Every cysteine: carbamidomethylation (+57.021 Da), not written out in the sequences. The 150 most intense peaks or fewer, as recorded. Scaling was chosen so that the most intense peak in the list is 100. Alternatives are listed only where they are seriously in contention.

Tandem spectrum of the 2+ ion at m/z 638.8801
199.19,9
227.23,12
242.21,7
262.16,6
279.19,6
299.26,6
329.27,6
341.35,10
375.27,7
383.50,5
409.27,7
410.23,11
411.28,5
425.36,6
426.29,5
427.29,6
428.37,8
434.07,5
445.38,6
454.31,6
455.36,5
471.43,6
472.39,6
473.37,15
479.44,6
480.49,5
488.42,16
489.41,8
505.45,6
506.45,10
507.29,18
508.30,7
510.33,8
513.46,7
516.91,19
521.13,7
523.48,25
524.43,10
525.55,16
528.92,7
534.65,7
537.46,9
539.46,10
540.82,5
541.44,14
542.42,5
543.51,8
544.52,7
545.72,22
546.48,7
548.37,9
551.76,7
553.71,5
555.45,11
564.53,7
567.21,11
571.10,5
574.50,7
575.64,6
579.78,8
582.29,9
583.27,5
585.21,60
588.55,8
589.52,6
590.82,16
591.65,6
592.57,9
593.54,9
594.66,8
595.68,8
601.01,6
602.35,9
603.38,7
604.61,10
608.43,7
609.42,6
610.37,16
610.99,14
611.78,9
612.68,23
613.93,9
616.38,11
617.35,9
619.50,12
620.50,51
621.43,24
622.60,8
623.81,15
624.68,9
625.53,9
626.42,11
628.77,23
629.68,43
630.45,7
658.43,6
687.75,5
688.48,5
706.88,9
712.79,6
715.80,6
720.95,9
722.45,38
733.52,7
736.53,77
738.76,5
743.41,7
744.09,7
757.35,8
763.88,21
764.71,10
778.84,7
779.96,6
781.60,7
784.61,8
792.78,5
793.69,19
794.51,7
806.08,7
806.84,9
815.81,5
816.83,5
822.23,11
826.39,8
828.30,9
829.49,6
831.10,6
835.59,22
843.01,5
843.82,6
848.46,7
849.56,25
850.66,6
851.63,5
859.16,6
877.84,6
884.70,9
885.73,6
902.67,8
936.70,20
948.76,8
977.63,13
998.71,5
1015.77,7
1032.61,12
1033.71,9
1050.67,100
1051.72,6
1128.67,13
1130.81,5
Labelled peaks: 262.16: y2 +DK, 375.27: y3 +I, 488.42: y4 +L, 736.53: y6 +TF, 849.56: y7 +I, 936.70: y8 +S, 1050.67: y9 +N, 227.23: b2 +LI, 341.35: b3 +N, 428.37: b4 +S, 541.44: b5 +I, 902.67: b8 +TFL, 1015.77: b9 +I, 1130.81: b10 +D, 410.23: b4-H2O, 523.48: b5-H2O, 884.70: b8-H2O, 998.71: b9-NH3, 199.19: a2, 629.68: precursor-H2O 2+, 542.42: b5 iso1, 850.66: y7 iso1, 885.73: b8-H2O iso1, 1051.72: y9 iso1
Likeliest peptide: LINSITFLIDK, 99%
PTMs: none
Theoretical neutral mass: 1275.7438 Da
Bonds covered: 8 of 10
Species: Bacillus subtilis
Order not shown by the fragments: T6-F7

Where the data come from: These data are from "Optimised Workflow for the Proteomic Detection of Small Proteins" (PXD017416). The analysed material came from Bacillus subtilis subsp. subtilis str. 168. The sample: strain: 168 trp+; material: cells (intracellular proteins); extract: Lys-C digest; method: LTQ Orbitrap Elite, CID. Tandem mass spectra were obtained by CID. Expect fragment mass errors of up to 0.5 m/z.